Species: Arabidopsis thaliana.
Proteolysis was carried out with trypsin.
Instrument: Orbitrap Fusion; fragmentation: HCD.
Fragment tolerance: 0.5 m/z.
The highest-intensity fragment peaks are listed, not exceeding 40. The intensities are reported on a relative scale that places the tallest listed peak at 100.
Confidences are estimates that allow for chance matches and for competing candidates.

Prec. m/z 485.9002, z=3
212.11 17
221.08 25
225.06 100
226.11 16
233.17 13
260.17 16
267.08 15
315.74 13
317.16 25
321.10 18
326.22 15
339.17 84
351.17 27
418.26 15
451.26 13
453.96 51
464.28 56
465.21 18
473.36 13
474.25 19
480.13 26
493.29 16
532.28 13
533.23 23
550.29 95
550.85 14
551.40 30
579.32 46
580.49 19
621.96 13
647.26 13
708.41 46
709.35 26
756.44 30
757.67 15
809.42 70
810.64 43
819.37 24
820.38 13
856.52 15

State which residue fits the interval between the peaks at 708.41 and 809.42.
Observed difference: 101.01. Matching residue: threonine (T). Residue mass: 101.05.

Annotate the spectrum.
260.17 → y2 +IK
317.16 → y3 +G
464.28 → y4 +F
579.32 → y5 +D
708.41 → y6 +E
809.42 → y7 +T
453.96 → y8^2 +P
225.06 → b2 +SH
339.17 → b3 +N
493.29 → b5 +PG
550.29 → b6 +G
647.26 → b7 +P
473.36 → y9-H2O^2
321.10 → b3-H2O
418.26 → b4-H2O
532.28 → b6-H2O
533.23 → b6-NH3
480.13 → precursor-H2O^3
465.21 → y4 iso1
580.49 → y5 iso1
709.35 → y6 iso1

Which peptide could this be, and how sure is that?
SHNPGGPTEDFGIK
Certainty: 99%

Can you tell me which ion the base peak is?
m/z 225.06 is due to b2, that is, the first 2 residues (SH), charge 1+.

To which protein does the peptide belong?
Probable phosphoglucomutase, cytoplasmic 1 (At1g23190, O49299), residues 123 to 136 (not unique: other genes encoding it, 8).